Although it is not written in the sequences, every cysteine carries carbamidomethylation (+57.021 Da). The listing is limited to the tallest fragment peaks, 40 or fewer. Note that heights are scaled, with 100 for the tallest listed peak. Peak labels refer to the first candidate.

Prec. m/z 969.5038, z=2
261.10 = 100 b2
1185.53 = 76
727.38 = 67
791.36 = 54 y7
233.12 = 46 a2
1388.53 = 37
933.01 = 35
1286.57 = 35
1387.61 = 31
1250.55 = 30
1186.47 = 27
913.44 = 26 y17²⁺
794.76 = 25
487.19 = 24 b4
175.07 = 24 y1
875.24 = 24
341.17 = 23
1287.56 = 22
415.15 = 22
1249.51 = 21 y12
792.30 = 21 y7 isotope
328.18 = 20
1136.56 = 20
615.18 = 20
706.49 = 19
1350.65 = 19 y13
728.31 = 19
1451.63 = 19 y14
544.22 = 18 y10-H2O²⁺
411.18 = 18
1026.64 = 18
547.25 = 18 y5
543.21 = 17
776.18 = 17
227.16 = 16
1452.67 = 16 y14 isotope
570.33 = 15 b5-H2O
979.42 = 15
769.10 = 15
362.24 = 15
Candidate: LFILTTGSQGEPM(+15.99)SALTR
Confidence in the match: 0.90
Mods: oxidation on M13 | Monoisotopic mass: 1936.9928 Da | Error: +0.1 ppm | Explained intensity: 38% | Cleavages seen: 8 of 17 | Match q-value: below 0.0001 | Observed mass: 1936.993 Da

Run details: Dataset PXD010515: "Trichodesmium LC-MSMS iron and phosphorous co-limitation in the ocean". In terms of species, the sample is from Trichodesmium erythraeum IMS101. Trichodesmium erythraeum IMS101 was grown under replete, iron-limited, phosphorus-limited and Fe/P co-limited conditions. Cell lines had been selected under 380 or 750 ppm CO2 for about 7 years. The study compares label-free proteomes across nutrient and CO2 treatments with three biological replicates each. For digestion, trypsin was used. Acquisition instrument: Orbitrap Fusion. Fragments were measured at unit resolution, so match them within 0.5 m/z.